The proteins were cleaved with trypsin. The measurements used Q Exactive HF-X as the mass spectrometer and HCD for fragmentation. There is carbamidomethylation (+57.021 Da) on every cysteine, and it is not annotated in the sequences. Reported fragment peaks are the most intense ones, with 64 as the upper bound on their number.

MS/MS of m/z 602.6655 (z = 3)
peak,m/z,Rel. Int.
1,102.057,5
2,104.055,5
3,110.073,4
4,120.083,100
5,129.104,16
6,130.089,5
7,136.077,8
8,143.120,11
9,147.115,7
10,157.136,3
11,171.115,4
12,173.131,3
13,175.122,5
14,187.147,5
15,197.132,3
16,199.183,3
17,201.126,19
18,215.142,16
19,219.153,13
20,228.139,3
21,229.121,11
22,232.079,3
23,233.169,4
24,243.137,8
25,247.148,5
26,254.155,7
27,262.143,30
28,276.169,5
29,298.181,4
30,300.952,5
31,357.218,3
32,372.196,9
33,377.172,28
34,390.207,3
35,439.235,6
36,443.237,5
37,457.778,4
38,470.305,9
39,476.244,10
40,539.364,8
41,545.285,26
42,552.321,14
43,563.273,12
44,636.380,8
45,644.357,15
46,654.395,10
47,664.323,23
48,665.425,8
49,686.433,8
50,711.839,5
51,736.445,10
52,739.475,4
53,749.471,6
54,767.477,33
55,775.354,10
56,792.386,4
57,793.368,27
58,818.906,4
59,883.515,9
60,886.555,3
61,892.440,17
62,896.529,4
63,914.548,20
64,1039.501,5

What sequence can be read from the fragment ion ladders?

For the precursor at m/z 602.6655 in charge state 3+, the neutral mass is 1804.975 Da.

y series from the C-terminal end, starting value H2O + H+ (19.018):
y1 147.115: +128.097 = K
y2 262.143: +115.028 = D
y3 377.172: +115.029 = possibly D
y4 476.244: +99.072 = V
y5 563.273: +87.029 = S
y6 664.323: +101.050 = T
y7 793.368: +129.045 = E
y8 892.440: +99.072 = V
y9 1039.501: +147.061 = F
Subtract the last y ion from the whole peptide (MH+): 766.48 = an unread stretch

The b series is read from the N-terminus and starts from a proton (1.007):
b2 229.121: +228.114 = a gap, perhaps D + L/I, or E + V
b3 357.218: +128.097 = K
b4 470.305: +113.087 = L/I
b6 654.395: +184.090 = a gap, perhaps P + S
b7 767.477: +113.082 = L/I
b8 914.548: +147.071 = F

Combined: (228.114 Da)KL(184.090 Da)LFVETSV(115.029 Da)DK. These steps give only the mass of each gap. Any L could be I.

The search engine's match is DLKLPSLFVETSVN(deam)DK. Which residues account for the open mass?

228.114 = DL (calculated 228.111)
184.090 = PS (calculated 184.085)
115.029 = N(deam) (calculated 115.027)
Whole peptide: calculated 1804.946 Da, measured 1804.975.

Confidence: 99%
Fragment assignments: Imm-E (102.057), Imm-F (120.083), y1-H2O (129.104), y1-NH3 (130.089), y1 (147.115), a2 (201.126), internal FV-CO (219.153), b2 (229.121), internal FV (247.148), y2 (262.143), internal LPS (298.181), b3 (357.218), y3 (377.172), b8²⁺ (457.778), b4 (470.305), y4 (476.244), y5 (563.273), b6-H2O (636.380), b6 (654.395), y6 (664.323), b7-H2O (749.471), b7 (767.477), y7-H2O (775.354), y7 (793.368), a8 (886.555), y8 (892.440), b8-H2O (896.529), b8 (914.548), y9 (1039.501)